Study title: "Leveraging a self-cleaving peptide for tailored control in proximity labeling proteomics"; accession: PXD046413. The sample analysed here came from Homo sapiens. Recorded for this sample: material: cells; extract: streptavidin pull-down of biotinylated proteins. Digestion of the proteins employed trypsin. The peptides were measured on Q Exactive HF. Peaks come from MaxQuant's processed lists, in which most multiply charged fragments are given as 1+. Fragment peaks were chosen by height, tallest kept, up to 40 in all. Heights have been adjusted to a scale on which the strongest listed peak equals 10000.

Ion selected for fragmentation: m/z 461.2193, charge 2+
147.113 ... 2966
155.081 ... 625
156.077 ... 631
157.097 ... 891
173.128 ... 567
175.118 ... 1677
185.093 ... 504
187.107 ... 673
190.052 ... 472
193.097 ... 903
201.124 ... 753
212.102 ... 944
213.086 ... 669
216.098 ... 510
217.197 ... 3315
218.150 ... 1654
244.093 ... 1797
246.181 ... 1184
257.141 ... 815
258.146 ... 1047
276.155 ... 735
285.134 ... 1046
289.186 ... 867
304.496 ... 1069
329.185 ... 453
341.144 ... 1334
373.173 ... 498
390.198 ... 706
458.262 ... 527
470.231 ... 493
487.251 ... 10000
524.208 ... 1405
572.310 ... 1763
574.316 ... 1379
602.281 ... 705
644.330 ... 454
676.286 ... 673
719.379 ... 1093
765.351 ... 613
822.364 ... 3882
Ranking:
1. VGYDPNEK - 0.99
Mods: none; Bond coverage: 7 of 7; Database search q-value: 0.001; Precursor neutral mass: 920.424 Da
Peaks accounted for: 147.113 (y1) | 157.097 (b2) | 185.093 (int(DP-CO)) | 212.102 (int(PN)) | 213.086 (int(DP)) | 216.098 (int(NE-CO)) | 244.093 (int(NE)) | 258.146 (y2-H2O) | 276.155 (y2) | 341.144 (int(PNE)) | 373.173 (y3-NH3) | 390.198 (y3) | 470.231 (y4-NH3) | 487.251 (y4) | 602.281 (y5) | 765.351 (y6) | 822.364 (y7)